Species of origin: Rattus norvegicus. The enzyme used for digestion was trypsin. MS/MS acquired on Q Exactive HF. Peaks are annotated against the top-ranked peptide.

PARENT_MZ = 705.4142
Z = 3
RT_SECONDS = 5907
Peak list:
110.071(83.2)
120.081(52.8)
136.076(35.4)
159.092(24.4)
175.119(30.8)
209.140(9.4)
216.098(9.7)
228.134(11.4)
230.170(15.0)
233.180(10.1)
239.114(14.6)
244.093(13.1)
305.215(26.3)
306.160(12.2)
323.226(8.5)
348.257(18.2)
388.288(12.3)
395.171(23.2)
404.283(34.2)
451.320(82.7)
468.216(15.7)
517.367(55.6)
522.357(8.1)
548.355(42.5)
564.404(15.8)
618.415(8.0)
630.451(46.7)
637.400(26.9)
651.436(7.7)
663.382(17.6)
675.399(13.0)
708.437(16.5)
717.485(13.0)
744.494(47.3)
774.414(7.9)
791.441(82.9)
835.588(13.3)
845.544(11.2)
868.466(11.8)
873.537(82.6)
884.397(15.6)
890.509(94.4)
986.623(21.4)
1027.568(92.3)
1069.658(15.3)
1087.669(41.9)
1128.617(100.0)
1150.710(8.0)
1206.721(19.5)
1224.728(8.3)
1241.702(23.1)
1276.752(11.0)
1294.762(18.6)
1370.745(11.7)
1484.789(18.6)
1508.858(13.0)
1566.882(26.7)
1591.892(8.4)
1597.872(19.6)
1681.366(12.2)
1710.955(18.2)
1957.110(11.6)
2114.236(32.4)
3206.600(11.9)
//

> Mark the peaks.
175.119 y1 +R; 548.355 y4 +LFL; 663.382 y5 +D; 791.441 y6 +Q; 890.509 y7 +V; 1027.568 y8 +H; 1128.617 y9 +T; 1241.702 y10 +I; 1370.745 y11 +E; 1484.789 y12 +N; 1597.872 y13 +L; 1710.955 y14 +I; 404.283 b1 +(tmtpro)-V; 517.367 b2 +I; 630.451 b3 +L; 744.494 b4 +N; 873.537 b5 +E; 986.623 b6 +I; 1087.669 b7 +T; 1224.728 b8 +H; 1566.882 b11 +VQD; 774.414 y6-NH3; 1069.658 b7-H2O; 1206.721 b8-H2O; 845.544 a5; 2114.236 p; 216.098 int(NE-CO); 228.134 int(LN); 239.114 int(TH); 244.093 int(NE); 110.071 imm(H); 120.081 imm(F); 305.215 whole tag

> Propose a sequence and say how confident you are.
(tmtpro)-VILNEITHVQDLFLR
Confidence: firm, 99%

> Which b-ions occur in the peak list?
b1, b2, b3, b4, b5, b6, b7, b8 and b11.

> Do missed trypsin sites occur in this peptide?
None present.